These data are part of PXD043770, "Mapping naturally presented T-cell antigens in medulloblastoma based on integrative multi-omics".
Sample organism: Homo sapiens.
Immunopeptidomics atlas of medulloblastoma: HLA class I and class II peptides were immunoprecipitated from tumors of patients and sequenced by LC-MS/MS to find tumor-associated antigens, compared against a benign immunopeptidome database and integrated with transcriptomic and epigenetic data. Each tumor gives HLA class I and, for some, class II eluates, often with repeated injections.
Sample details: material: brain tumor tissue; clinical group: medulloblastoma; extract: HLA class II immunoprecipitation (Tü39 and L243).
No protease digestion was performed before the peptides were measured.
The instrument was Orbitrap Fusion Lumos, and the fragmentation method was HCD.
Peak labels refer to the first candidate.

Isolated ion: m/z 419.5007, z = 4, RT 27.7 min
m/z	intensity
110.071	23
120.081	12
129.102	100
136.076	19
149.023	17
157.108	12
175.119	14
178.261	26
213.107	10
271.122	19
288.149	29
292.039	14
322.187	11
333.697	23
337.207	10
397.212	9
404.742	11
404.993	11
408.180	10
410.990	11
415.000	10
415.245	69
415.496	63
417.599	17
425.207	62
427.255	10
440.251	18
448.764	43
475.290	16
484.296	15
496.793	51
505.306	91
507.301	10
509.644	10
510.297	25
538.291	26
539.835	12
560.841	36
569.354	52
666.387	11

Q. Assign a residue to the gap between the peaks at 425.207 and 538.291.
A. The gap amounts to 113.084; the matching residue is leucine or isoleucine (L/I) at residue mass 113.084.

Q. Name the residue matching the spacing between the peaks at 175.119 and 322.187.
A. For a gap of 147.068, the match is phenylalanine (F), with residue mass 147.068.

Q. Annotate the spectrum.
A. 175.119 [y1 +R], 322.187 [y2 +F], 448.764 [y6 2+], 505.306 [y7 2+ +I], 337.207 [y7 3+], 569.354 [y8 2+ +K], 417.599 [y9 3+ +L], 288.149 [b2 +MR], 425.207 [b3 +H], 213.107 [b3 2+], 538.291 [b4 +L], 666.387 [b5 +K], 333.697 [b5 2+], 157.108 [y1-H2O], 440.251 [y6-NH3 2+], 496.793 [y7-NH3 2+], 560.841 [y8-NH3 2+], 271.122 [b2-NH3], 408.180 [b3-NH3], 397.212 [a3], 510.297 [a4], 415.000 [precursor-H2O 4+], 415.245 [precursor-NH3 4+], 110.071 [imm H], 120.081 [imm F], 136.076 [imm Y], 415.496 [precursor-NH3 4+ M+1]

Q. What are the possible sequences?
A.
* MRHLKIVYRRFR: 99%

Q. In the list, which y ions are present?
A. y1, y2, y6, y7, y8 and y9.

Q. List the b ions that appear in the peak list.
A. b2, b3, b4 and b5.

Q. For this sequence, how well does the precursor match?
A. The calculated m/z equals 419.5017; accordingly, the error equals -2.4 ppm.